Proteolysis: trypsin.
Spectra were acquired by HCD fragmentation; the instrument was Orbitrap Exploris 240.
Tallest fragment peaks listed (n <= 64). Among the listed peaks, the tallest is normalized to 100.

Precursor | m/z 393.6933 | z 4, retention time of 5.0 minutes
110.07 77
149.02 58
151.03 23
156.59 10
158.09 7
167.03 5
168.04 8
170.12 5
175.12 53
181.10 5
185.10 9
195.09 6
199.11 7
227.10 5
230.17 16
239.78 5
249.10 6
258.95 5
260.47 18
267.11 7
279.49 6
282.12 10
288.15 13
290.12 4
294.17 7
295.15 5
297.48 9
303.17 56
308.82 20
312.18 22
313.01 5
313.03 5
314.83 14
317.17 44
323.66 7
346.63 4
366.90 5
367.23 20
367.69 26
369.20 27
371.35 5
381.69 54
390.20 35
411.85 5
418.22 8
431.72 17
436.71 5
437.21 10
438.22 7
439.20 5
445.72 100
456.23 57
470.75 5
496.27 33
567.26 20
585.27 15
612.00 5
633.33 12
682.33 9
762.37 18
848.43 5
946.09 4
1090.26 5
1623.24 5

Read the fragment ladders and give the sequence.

The precursor appears at m/z 393.6933 with charge 4+; its neutral mass is 1570.744 Da.

Stepping through the y ions from the C-terminus, beginning from water plus a proton (19.018):
y1 175.12: +156.10 = R
y2 312.18: +137.06 = H
y3 369.20: +57.02 = G
y4 456.23: +87.03 = S
y5 585.27: +129.04 = E
y6 682.33: +97.06 = P
The gap from the last y ion to the whole peptide (MH+) is 889.42, which corresponds to unidentified residues

The b ions, taken from the N-terminus, build up from a proton (1.007):
b1 367.23: +366.22 = H with the terminal +229.16
b2 496.27: +129.04 = E
b3 633.33: +137.06 = H
b4 762.37: +129.04 = E

From b 762.37, y 682.33 and the neutral mass: 128.06 = Q

Matched to [TMT6plex]-HEHEQPESGHR, 1570.744 Da calc.

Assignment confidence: 0.99
What each peak is: 110.07 (imm(H)); 156.59 (y(2)++); 158.09 (y(1)-NH3); 175.12 (y(1)); 185.10 (y(3)++); 195.09 (int GH); 199.11 (int PE-CO); 227.10 (int PE); 230.17 (whole tag); 249.10 (int EH-H2O); 267.11 (int EH); 282.12 (int SGH); 294.17 (y(2)-H2O); 295.15 (y(2)-NH3); 297.48 (b(5)+++); 312.18 (y(2)); 317.17 (b(3)++); 367.23 (b(1)); 369.20 (y(3)); 381.69 (b(4)++); 436.71 (b(5)-H2O++); 437.21 (b(5)-NH3++); 438.22 (y(4)-H2O); 439.20 (y(4)-NH3); 445.72 (b(5)++); 456.23 (y(4)); 496.27 (b(2)); 567.26 (y(5)-H2O); 585.27 (y(5)); 633.33 (b(3)); 682.33 (y(6)); 762.37 (b(4))